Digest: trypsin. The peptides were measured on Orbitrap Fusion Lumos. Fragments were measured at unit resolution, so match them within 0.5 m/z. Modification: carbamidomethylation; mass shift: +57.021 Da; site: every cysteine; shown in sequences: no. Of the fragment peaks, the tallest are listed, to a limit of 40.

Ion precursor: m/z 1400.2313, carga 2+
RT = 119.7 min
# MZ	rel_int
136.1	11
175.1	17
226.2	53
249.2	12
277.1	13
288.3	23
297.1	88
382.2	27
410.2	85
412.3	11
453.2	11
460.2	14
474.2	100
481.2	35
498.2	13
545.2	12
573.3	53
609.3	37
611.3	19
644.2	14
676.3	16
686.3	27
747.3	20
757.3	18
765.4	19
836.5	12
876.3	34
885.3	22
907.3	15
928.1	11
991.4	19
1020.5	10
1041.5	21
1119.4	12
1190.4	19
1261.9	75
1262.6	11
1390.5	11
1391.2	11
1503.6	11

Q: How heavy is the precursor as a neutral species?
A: 2798.448 Da, from (m/z − 1.00728) × 2.

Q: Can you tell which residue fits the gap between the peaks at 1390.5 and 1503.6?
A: Gap: 113.1 | Match: leucine or isoleucine (L/I) | Residue mass: 113.1

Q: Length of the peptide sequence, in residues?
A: Peptide length = 27 residues.

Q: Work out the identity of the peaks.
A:
474.2 y4+
1261.9 y25++
573.3 b5+
876.3 y8+
686.3 b6+
288.3 y2+
885.3 b8+
1041.5 b10+
747.3 y7+
1190.4 y11+
991.4 y9+
757.3 b7+
175.1 y1+
676.3 y6+
277.1 b2+
249.2 a2+
545.2 a5+
1119.4 y10+
1391.2 prec-H2O++
1503.6 y14+
1390.5 y13+

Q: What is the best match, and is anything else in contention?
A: YIPQAIAQGVAAIIAEAKDEASDGEIR, almost certain, 99%

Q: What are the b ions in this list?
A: b2, b5, b6, b7, b8 and b10.

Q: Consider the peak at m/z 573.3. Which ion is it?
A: m/z 573.3, ion b5+, the first 5 residues (YIPQA), charge 1+.